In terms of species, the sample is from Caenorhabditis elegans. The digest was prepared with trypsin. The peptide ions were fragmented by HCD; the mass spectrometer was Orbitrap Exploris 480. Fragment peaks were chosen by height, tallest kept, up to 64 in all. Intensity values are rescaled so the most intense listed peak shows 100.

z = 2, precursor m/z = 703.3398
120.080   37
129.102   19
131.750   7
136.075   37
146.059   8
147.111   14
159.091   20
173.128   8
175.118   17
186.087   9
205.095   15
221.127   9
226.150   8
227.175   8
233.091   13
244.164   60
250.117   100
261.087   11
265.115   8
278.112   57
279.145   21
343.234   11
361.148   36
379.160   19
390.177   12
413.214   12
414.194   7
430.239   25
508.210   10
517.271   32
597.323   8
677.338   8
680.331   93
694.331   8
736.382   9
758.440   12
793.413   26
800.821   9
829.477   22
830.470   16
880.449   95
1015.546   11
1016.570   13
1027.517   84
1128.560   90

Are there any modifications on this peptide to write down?
No, nothing to report.

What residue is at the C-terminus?
Arginine, R.

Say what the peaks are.
y1 +R (175.118), y4 +PGT (430.239), y5 +S (517.271), y6 +Y (680.331), y7 +I (793.413), y8 +S (880.449), y9 +F (1027.517), y10 +T (1128.560), b2 +NY (278.112), b3 +T (379.160), y4-17 (413.214), b2-17 (261.087), b3-18 (361.148), a2 (250.117), precursor-18^2 (694.331), int. YT (265.115), F immonium (120.080), Y immonium (136.075)

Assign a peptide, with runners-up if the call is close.
#1 NYTFSIYSPGTR	99%

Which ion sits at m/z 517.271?
The peak at m/z 517.271 belongs to y5, i.e. the last 5 residues (SPGTR), charge 1+.

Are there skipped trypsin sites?
No site was missed.

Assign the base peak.
m/z 250.117 is due to a2, that is, the first 2 residues (NY), charge 1+, minus CO.